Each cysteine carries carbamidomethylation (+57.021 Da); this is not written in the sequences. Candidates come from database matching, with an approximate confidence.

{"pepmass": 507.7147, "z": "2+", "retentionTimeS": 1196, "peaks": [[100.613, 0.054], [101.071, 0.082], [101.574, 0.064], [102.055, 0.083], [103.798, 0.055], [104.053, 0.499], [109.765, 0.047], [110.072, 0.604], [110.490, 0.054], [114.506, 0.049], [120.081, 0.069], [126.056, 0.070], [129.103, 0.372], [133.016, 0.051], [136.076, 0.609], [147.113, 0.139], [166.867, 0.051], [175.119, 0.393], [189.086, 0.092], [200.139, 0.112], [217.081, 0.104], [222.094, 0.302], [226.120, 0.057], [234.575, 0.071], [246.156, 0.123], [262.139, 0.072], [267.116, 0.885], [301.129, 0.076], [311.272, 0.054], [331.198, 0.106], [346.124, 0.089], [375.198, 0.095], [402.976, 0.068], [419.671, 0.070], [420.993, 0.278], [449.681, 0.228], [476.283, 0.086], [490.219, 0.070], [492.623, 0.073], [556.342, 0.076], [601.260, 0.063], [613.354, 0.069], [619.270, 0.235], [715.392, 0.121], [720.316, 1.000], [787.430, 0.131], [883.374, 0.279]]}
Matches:
#1 MYTEDEAR - 99%
Modifications: none
Chemical formula: C41H63N11O17S
Precursor mass error: +2.4 ppm
Matched intensity: 53%
Backbone bonds with an ion: 7 of 7
Neutral mass: 1013.415 Da
Residues the ladder does not order: none
Identified fragments:
- y1, 175.119
- y2, 246.156
- y3, 375.198
- y4, 490.219
- y5, 619.270
- y6, 720.316
- y7, 883.374
- y5-18, 601.260
- y5-18^2, 301.129
- a2, 267.116
- internal TED, 346.124
- immonium E, 102.055
- immonium M, 104.053
- immonium Y, 136.076

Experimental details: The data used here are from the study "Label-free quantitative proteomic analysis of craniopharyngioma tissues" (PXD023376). The biological source of the sample is Homo sapiens. Experimental condition: material: tumor tissue; clinical group: adamantinomatous craniopharyngioma. Protein cleavage by trypsin. How were the spectra acquired? On Q Exactive Plus, using HCD.